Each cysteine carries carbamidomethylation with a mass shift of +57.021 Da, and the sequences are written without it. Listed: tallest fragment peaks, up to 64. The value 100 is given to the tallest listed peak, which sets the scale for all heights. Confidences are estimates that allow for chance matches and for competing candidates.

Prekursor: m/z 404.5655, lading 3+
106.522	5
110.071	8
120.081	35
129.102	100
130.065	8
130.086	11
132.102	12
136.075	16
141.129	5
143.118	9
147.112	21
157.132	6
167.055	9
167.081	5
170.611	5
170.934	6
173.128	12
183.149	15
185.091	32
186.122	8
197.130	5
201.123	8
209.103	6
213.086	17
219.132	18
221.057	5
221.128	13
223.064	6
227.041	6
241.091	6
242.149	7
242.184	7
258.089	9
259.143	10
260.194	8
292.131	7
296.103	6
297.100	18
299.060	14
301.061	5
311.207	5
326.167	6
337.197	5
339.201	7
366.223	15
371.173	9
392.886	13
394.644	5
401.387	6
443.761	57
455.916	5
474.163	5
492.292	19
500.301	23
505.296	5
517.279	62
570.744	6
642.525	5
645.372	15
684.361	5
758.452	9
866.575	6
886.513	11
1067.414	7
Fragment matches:
* 147.11 = y1
* 260.19 = y2
* 517.28 = y4
* 259.14 = y4(2+)
* 645.37 = y5
* 758.45 = y6
* 886.51 = y8
* 443.76 = y8(2+)
* 500.30 = y9(2+)
* 366.22 = y10(3+)
* 213.09 = b2
* 326.17 = b3
* 129.10 = y1-H2O
* 130.09 = y1-NH3
* 242.18 = y2-H2O
* 339.20 = b7-H2O(2+)
* 185.09 = a2
* 242.15 = int LGA
* 371.17 = int PCL
First choice: DPLGALKPCLK (0.99)
Molecular formula: C54H94N14O15S
Mass error: +0.2 ppm
Matched intensity: 52%
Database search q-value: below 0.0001
Measured neutral mass: 1210.675 Da
Residues the ladder does not order: G4-A5, P8-C9

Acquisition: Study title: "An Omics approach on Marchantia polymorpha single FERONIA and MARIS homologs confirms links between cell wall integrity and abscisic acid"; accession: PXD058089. Sample from Marchantia polymorpha. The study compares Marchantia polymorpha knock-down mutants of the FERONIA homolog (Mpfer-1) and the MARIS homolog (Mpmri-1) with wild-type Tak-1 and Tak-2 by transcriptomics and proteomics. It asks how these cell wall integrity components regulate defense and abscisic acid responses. The sample: run type: fraction series; material: thallus with rhizoids; pooled conditions: Tak-1, Tak-2, Mpfer-1, Mpmri-1; extract: strong cation exchange fractionation; fraction: SCX fraction 8. enzyme=trypsin. Recorded with HCD fragmentation (instrument: Q Exactive Plus).